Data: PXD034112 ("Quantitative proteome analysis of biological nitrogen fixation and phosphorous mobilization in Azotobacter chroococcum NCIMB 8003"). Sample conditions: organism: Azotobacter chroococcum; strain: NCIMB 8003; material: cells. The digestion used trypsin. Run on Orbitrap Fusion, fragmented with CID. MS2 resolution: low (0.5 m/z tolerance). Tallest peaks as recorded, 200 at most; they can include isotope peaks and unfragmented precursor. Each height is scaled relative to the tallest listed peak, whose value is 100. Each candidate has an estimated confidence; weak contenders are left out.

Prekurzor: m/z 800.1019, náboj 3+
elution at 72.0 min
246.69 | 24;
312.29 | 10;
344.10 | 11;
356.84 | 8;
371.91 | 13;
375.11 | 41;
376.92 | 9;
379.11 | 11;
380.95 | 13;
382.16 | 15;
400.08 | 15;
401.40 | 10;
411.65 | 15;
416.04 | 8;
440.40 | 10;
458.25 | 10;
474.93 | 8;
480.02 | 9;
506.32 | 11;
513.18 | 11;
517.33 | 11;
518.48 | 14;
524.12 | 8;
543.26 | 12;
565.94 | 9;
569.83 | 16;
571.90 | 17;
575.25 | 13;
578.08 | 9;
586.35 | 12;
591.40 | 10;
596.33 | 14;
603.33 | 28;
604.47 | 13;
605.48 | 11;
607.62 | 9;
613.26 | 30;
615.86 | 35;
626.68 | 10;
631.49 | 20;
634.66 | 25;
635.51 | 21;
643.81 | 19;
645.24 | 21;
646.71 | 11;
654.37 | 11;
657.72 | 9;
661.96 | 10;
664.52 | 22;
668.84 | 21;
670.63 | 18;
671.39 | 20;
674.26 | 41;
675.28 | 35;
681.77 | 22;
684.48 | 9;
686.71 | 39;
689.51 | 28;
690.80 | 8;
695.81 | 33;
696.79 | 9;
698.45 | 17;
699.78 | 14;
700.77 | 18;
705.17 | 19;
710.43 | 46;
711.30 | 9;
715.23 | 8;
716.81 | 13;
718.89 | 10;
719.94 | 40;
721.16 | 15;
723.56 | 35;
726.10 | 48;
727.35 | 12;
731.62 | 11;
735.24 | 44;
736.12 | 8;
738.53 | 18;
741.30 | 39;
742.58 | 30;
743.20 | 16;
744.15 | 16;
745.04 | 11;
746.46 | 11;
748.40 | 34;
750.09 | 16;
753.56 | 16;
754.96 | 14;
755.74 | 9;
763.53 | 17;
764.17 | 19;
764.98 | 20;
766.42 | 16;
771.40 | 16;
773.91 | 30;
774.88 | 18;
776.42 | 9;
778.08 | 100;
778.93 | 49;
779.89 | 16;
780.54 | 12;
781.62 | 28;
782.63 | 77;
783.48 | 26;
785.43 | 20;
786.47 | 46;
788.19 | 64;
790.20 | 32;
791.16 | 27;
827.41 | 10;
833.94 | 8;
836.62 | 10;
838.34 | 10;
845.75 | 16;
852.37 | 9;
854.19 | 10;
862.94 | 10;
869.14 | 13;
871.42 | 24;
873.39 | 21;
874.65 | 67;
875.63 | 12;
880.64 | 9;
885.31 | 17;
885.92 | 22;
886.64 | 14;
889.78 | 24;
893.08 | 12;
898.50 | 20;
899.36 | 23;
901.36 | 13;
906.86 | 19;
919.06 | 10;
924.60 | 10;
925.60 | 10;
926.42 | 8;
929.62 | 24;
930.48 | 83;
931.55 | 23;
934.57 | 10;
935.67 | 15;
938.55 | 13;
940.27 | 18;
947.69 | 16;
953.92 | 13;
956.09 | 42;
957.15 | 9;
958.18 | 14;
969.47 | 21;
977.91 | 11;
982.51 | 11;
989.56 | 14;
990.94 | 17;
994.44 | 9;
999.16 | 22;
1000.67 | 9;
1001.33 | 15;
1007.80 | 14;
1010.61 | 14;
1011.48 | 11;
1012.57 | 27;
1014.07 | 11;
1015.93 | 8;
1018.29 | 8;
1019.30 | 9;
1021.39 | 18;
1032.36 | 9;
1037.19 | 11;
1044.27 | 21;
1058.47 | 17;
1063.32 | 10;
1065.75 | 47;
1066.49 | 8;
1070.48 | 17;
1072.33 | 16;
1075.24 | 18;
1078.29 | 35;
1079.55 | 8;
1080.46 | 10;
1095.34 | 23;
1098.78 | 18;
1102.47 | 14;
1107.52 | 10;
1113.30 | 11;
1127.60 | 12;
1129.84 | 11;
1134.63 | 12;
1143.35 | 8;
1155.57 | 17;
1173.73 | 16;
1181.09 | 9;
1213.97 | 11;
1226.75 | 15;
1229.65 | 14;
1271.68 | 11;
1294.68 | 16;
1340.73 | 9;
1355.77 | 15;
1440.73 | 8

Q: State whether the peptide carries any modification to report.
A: Nope.

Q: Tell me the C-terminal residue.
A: Arginine (R).

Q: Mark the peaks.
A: 312.29 b(3), 375.11 y(3), 603.33 y(5), 604.47 y(5) 13C, 613.26 b(11)++, 643.81 y(13)++, 674.26 y(6), 735.24 b(14)++, 763.53 b(15)++, 862.94 b(17)++, 873.39 y(8), 898.50 b(8) or b(18)++, 930.48 y(9), 931.55 y(9) 13C, 956.09 b(19)++, 1001.33 y(10), 1012.57 b(20)++, 1058.47 y(11), 1340.73 b(12), 1440.73 a(14)

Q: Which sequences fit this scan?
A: VVLNKENTTIIDGAGAQADIEAR
Match confidence: secure